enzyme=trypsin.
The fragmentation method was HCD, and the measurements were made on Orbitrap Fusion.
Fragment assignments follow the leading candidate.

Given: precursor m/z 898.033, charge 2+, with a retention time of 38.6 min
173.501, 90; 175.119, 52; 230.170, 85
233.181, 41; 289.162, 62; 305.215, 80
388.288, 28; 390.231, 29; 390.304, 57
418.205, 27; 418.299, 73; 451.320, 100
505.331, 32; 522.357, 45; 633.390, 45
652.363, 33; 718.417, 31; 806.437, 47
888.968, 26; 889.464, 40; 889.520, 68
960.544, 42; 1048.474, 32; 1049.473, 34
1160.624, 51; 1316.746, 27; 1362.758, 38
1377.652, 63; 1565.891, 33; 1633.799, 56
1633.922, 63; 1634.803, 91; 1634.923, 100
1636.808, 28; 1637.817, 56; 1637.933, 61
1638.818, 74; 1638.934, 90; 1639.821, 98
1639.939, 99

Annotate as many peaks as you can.
451.32 (y1), 522.36 (y2), 718.42 (b3), 960.54 (b5), 1160.62 (b7), 505.33 (y2-NH3), 1316.75 (y9-H2O), 889.52 (precursor-NH3^2), 305.22 (tag ion)

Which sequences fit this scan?
#1 (tmtpro)-RQELEAELAK(tmtpro), 0.99

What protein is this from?
Plectin (Plec, P30427), residues 1890 to 1899.

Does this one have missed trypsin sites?
1: after R1.

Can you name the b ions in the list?
b3, b5 and b7.